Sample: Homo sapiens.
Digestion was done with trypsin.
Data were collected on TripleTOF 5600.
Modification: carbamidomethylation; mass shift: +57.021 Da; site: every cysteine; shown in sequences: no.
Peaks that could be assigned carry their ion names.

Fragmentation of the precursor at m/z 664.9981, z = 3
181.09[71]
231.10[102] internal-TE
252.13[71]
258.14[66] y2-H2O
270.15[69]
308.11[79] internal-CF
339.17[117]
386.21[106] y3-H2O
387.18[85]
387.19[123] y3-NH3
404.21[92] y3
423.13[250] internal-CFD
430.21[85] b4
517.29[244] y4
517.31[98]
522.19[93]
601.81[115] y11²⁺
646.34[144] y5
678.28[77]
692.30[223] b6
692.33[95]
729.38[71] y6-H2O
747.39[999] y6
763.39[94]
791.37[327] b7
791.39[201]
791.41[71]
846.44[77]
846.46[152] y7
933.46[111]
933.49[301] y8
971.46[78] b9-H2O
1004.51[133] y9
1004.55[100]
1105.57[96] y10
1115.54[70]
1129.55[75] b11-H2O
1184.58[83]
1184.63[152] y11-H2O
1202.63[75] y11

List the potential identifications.
LGVCFDVPTASVTEIQEK (99%)

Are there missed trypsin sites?
Missed sites: 0.

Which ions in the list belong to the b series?
b4, b6 and b7.

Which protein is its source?
Nucleolar RNA helicase 2 (DDX21, Q9NR30), residues 679 to 696.